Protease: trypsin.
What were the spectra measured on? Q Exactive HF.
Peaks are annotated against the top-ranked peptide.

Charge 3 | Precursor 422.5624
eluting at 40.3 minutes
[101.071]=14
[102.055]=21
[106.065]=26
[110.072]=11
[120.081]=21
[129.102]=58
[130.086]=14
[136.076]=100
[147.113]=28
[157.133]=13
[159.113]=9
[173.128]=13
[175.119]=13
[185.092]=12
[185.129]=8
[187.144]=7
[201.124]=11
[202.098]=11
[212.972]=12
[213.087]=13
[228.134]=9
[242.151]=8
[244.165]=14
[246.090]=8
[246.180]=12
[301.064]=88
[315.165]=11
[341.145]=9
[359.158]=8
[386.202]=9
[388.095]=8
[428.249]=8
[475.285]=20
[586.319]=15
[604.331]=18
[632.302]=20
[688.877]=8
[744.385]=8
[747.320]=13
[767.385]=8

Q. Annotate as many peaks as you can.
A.
imm Y 136.076
y1-H2O 129.102
y1 147.113
imm E 102.055
y4 475.285
y5 604.331
y5-H2O 586.319
y1-NH3 130.086
imm Q 101.071
a2 173.128
y2 246.180
int SVQ 315.165
b2 201.124
int SVQA 386.202
int ETQ-H2O 341.145
y6 767.385
int ETQ 359.158
b4 428.249

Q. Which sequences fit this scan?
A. ISVQAYETQVK
Confidence: firm
Also possible: none in contention